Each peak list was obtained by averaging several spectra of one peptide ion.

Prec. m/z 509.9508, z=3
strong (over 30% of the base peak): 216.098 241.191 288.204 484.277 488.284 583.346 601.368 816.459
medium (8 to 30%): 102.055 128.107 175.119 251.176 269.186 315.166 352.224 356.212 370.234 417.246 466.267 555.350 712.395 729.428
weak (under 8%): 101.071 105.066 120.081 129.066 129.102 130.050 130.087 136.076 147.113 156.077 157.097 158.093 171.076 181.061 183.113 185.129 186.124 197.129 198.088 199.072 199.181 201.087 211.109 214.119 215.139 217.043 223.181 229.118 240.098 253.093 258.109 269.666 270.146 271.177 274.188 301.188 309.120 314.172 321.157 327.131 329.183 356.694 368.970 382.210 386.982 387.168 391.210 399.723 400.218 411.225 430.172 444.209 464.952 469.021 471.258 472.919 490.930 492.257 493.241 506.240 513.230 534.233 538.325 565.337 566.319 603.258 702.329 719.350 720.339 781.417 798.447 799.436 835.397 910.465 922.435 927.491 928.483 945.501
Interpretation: [Acetyl]-LITNVESQLAEIR [firm]
Mods: acetylation on the N-terminus
Explained intensity: 78%
Order taken from the database: L1-I2
Assigned peaks: 101.071 -> immonium Q, 102.055 -> immonium E, 128.107 -> a1, 158.093 -> y1-NH3, 175.119 -> y1, 185.129 -> int(LA), 186.124 -> int(NV-CO), 197.129 -> int(IT-H2O), 198.088 -> int(TN-H2O), 201.087 -> int(AE), 211.109 -> int(VE-H2O), 214.119 -> int(NV), 215.139 -> int(IT), 216.098 -> int(TN), 229.118 -> int(VE), 241.191 -> a2, 251.176 -> b2-H2O, 269.186 -> b2, 271.177 -> y2-NH3, 288.204 -> y2, 301.188 -> y5++, 314.172 -> int(LAE), 315.166 -> int(TNV), 329.183 -> int(ITN), 352.224 -> b3-H2O, 356.212 -> y6-H2O++, 370.234 -> b3, 400.218 -> y3-NH3, 417.246 -> y3, 444.209 -> int(TNVE), 466.267 -> b4-H2O, 471.258 -> y4-NH3, 484.277 -> b4, 488.284 -> y4, 555.350 -> a5, 565.337 -> b5-H2O, 566.319 -> b5-NH3, 583.346 -> b5, 601.368 -> y5, 712.395 -> b6, 729.428 -> y6, 781.417 -> b7-H2O, 798.447 -> y7-H2O, 816.459 -> y7, 928.483 -> y8-NH3, 945.501 -> y8

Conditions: Species: Homo sapiens. Acquired with HCD fragmentation.